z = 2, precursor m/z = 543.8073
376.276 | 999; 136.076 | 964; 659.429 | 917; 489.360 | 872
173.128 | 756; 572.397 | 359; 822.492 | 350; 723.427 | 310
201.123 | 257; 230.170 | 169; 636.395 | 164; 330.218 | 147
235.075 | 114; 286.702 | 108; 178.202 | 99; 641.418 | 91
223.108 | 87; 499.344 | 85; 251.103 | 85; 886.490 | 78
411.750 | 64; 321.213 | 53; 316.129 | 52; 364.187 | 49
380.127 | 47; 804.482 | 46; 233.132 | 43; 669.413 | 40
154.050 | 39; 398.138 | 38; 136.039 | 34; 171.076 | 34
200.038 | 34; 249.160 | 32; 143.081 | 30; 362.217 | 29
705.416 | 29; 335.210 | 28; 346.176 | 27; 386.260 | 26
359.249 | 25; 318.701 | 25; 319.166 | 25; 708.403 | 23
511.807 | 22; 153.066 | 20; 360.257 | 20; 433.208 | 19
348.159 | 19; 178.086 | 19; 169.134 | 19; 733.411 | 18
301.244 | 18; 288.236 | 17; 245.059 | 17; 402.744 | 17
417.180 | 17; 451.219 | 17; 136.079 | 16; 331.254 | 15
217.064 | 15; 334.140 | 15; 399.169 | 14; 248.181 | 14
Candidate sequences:
#1 SLYSM(+15.99)IK(+229.16) [almost certain]
Molecular formula: C46[13C]4H84N9[15N]O14S; Monoisotopic mass: 1085.5994 Da; Intensity explained: 85%; Cleavages seen: 5 of 6; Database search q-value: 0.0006; Precursor neutral mass: 1085.600 Da; Stretches of unproven order: S1-L2
Interpreted peaks:
| m/z | ion |
|---|---|
| 136.076 | Y immonium |
| 173.128 | a2+ |
| 201.123 | b2+ |
| 217.064 | int SM(+15.99)-H2O |
| 223.108 | int YS-CO |
| 230.170 | cleaved tag |
| 235.075 | int SM(+15.99) |
| 251.103 | int YS |
| 330.218 | y4-CH4SO++ |
| 346.176 | b3-H2O+ |
| 348.159 | int SM(+15.99)I |
| 359.249 | y1-NH3+ |
| 362.217 | y4++ |
| 364.187 | b3+ |
| 376.276 | y1+ |
| 380.127 | int YSM(+15.99)-H2O |
| 398.138 | int YSM(+15.99) |
| 433.208 | b4-H2O+ |
| 451.219 | b4+ |
| 489.360 | y2+ |
| 511.807 | precursor-CH4SO++ |
| 572.397 | y3-CH4SO+ |
| 636.395 | y3+ |
| 659.429 | y4-CH4SO+ |
| 705.416 | y4-H2O+ |
| 723.427 | y4+ |
| 822.492 | y5-CH4SO+ |
| 886.490 | y5+ |

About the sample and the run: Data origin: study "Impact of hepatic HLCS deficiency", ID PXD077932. The analysed material came from Mus musculus. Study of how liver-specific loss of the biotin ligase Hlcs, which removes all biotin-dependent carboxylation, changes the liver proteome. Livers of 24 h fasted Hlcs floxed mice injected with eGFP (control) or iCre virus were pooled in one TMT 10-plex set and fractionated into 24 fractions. Proteolysis was carried out with trypsin. The fragmentation method was HCD, and the measurements were made on Orbitrap Fusion Lumos.